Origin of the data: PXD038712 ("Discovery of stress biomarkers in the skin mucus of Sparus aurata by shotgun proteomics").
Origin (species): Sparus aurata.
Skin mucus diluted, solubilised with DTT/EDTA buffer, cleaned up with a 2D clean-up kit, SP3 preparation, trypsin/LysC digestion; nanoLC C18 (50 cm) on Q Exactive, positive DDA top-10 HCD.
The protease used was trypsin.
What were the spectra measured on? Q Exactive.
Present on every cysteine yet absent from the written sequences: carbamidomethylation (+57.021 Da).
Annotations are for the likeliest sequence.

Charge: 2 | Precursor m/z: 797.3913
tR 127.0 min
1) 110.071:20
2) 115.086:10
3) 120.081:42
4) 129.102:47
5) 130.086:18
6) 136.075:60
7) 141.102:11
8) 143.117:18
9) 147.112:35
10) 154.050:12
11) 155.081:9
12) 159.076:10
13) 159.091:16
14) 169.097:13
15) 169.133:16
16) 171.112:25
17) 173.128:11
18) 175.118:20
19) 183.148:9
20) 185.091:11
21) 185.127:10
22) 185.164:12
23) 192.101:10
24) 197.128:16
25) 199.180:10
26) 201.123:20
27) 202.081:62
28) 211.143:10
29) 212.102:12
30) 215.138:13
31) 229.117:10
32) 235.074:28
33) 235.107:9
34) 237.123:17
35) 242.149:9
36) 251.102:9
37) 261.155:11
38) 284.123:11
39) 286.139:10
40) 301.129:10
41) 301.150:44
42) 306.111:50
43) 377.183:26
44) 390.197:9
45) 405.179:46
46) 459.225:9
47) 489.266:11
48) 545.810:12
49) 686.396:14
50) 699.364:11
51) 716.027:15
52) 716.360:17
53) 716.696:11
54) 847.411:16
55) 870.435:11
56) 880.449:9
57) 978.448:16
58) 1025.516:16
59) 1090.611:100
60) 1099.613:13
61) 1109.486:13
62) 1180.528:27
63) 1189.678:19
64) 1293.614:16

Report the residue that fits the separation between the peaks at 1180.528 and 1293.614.
The spacing comes out at 113.086. That corresponds to leucine or isoleucine (L/I), residue mass 113.084.

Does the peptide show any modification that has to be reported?
No, there is none to report.

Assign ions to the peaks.
147.112 [y1], 261.155 [y3], 390.197 [y4], 489.266 [y5], 847.411 [y8], 978.448 [y9], 1109.486 [y10], 1180.528 [y11], 1293.614 [y12], 202.081 [b2], 301.150 [b3], 129.102 [y1-H2O], 130.086 [y1-NH3], 284.123 [b3-NH3], 286.139 [int VEG]

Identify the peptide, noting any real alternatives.
* SNVIAMMTQEVEGGK: 0.90
Apparently also in the isolation window: SM(+15.99)AVVPPISLSTTFK, charge 2, m/z 797.44; its peaks: 235.074 [b2], 306.111 [b3], 405.179 [b4], 1090.611 [y10], 1189.678 [y11]